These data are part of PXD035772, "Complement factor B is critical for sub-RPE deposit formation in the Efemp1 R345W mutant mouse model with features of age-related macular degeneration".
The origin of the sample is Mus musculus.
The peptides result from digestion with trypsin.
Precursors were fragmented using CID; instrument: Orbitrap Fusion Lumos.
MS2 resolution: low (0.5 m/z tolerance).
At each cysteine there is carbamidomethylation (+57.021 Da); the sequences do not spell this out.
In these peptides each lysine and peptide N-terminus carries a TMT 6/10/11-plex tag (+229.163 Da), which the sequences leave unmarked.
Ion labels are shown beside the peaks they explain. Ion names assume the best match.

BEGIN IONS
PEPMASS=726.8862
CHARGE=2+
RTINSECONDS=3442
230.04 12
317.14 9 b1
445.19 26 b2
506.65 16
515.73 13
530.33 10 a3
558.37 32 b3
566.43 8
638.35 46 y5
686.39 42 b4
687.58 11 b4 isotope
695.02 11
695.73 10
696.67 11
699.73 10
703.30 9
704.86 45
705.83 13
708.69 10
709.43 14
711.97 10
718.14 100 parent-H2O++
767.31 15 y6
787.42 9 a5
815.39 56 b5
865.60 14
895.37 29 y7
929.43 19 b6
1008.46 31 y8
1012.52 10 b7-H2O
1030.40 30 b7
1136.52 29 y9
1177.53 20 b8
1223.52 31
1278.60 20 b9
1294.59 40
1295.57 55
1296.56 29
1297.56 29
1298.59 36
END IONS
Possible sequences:
#1 SQLQENTFTR, probability 99%
From protein: Isoform 5 of Dystonin (Dst, Q91ZU6-5)
Protein's organism: Mus musculus
Measured neutral mass: 1451.758 Da
Order not fixed by the main ion series: none